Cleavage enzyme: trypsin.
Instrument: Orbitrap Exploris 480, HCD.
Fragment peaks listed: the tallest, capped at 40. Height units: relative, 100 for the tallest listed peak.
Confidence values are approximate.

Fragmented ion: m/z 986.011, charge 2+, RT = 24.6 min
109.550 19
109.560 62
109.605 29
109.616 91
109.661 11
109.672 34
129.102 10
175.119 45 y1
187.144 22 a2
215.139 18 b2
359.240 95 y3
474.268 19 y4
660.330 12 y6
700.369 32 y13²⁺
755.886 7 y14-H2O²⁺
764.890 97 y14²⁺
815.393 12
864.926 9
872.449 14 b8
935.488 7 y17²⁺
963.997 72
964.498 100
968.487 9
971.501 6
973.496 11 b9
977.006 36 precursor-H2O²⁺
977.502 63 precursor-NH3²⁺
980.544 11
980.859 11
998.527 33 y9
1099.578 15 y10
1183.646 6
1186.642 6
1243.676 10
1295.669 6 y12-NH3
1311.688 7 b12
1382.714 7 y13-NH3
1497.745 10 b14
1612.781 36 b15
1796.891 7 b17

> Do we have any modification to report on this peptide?
Modifications to report: none.

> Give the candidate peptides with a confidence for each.
TIIDESGRTPLQGEDAIR
How sure: confident, 99%

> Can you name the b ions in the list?
b2, b8, b9, b12, b14, b15 and b17.

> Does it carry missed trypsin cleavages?
No cut occurred after R8, so the count is 1.

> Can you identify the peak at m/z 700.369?
m/z 700.369: y13²⁺, the last 13 residues (SGRTPLQGEDAIR), charge 2+.